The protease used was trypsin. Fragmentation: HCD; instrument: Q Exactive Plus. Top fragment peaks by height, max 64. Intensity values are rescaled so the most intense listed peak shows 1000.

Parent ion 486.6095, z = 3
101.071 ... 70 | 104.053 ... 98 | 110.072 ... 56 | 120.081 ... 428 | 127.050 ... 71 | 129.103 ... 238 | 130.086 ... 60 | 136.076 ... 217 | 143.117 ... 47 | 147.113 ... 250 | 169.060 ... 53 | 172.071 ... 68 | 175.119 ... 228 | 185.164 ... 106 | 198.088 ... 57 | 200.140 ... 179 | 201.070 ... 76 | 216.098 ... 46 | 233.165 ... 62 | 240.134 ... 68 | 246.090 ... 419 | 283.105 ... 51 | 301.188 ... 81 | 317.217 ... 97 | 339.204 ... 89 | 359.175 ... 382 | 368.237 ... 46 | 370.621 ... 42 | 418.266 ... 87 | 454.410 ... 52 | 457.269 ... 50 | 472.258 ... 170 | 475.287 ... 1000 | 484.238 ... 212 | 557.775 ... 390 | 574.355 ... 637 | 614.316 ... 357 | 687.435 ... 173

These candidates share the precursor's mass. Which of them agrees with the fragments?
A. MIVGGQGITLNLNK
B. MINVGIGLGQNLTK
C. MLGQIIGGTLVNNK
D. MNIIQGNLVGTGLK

Select D (MNIIQGNLVGTGLK).

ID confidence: high, 99%
Explained peaks: y1 at 147.113 | y3 at 317.217 | y4 at 418.266 | y5 at 475.287 | y6 at 574.355 | y7 at 687.435 | b2 at 246.090 | b3 at 359.175 | b4 at 472.258 | y1-H2O at 129.103 | y1-NH3 at 130.086 | int GN at 172.071 | int GTG-H2O at 198.088 | int GTG at 216.098 | immonium Q at 101.071 | immonium M at 104.053